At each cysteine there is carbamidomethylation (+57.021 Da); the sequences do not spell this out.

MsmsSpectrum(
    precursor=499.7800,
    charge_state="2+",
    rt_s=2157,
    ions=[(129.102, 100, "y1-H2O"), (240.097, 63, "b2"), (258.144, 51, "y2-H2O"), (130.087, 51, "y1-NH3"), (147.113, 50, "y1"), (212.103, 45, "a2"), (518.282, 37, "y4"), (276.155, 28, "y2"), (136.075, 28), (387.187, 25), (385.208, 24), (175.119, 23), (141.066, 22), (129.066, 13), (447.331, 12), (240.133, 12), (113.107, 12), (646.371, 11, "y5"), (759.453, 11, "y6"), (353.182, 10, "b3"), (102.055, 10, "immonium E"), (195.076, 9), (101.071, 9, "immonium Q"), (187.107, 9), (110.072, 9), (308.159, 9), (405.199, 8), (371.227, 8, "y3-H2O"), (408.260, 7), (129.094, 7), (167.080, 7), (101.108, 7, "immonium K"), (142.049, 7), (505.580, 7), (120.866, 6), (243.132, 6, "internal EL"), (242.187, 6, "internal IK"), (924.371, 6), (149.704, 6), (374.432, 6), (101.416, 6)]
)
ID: [Gln->pyro-Glu]-QQIKELEK [95%]
Monoisotopic mass: 997.5444 Da; Error: +1.0 ppm; Intensity explained: 64%; Bond coverage: 5 of 7; Protein: WW domain-containing adapter protein with coiled-coil (WAC, Q9BTA9); Measured neutral mass: 997.545 Da

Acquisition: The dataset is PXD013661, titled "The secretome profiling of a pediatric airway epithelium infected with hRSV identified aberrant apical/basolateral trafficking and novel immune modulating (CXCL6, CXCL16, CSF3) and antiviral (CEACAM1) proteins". Origin (species): Homo sapiens. Enzymatic digestion was performed using trypsin. Note that the data were acquired on Q Exactive with HCD fragmentation.